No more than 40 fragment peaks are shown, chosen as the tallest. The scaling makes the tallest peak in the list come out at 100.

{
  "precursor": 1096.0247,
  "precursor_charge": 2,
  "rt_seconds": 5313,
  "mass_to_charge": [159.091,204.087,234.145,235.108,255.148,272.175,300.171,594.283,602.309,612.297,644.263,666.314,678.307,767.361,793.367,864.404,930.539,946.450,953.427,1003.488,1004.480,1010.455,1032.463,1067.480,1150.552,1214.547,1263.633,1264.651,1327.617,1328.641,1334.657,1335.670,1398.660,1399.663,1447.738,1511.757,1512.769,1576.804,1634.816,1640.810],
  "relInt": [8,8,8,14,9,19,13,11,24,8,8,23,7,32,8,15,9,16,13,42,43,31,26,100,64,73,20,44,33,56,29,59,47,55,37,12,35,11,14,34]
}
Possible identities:
* YASTEGALALFGGWTGM(ox)DLSK [near certain]
Molecular formula: C98H147N23O32S
Matched intensity: 56%
Backbone bonds with an ion: 11 of 20
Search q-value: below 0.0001
Identified fragments:
immonium W: 159.091
y2: 234.145
b2: 235.108
y6-CH4SO: 602.309
y6: 666.314
y7: 767.361
b8: 793.367
b9: 864.404
y8: 953.427
y10-CH4SO: 1003.488
y9: 1010.455
y10: 1067.480
y11-CH4SO: 1150.552
y11: 1214.547
y12-CH4SO: 1263.633
y12: 1327.617
y13: 1398.660
y13 iso1: 1399.663
y14: 1511.757

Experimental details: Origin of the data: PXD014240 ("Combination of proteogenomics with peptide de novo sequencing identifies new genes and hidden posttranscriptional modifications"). Derived from Sordaria macrospora. Sample details: strain: R19027 (wild type); genotype: wild type; genome: PRJNA391581; material: mycelium; time: 7 days; medium: BMM liquid medium; method: trypsin digestion, pH 8. Proteolysis: trypsin.